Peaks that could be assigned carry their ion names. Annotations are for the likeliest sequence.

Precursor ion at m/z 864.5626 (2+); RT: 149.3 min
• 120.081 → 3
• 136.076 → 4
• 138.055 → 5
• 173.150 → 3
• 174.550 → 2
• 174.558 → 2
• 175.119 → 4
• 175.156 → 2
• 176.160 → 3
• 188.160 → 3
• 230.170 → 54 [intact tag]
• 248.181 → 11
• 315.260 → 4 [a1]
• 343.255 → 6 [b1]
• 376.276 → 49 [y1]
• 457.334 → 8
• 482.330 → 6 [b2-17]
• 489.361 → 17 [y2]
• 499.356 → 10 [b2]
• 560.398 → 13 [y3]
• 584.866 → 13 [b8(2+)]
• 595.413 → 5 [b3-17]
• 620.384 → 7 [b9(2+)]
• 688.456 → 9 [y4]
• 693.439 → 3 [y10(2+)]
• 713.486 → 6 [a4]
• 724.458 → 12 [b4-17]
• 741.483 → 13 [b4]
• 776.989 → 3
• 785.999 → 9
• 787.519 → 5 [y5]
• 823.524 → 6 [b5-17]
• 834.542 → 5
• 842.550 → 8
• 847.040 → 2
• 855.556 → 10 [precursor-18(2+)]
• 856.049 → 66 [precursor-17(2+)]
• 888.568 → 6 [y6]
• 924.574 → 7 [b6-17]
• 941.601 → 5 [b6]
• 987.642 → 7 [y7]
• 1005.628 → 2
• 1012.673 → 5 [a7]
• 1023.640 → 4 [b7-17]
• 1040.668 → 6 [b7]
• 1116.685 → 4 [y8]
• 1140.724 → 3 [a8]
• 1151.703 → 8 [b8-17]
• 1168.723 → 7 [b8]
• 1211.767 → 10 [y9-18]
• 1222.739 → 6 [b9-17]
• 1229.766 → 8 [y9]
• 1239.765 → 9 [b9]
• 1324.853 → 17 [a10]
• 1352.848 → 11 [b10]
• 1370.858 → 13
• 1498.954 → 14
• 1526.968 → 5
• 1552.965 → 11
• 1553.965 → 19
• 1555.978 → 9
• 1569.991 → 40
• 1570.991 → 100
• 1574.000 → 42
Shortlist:
1. (tmt)-LRLEVTVQALK(tmt) [near certain]
PTMs: a TMT 6/10/11-plex tag on the N-terminus and a TMT 6/10/11-plex tag on K11
Formula: C73[13C]8H144N18[15N]2O20
Theoretical neutral mass: 1727.1075 Da
Intensity explained: 57%
Cleavages seen: 10 of 10
Protein: Myosin-14 (MYH14, Q7Z406)
Residues the ladder does not order: none

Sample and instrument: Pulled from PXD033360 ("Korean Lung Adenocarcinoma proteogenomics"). Sample species: Homo sapiens. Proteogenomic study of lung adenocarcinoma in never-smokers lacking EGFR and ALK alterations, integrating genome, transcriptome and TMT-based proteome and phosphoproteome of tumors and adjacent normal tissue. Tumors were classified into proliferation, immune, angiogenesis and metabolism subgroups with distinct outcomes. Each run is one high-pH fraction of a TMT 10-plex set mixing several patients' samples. The protease here was trypsin. Acquisition details: instrument Q Exactive, fragmentation HCD.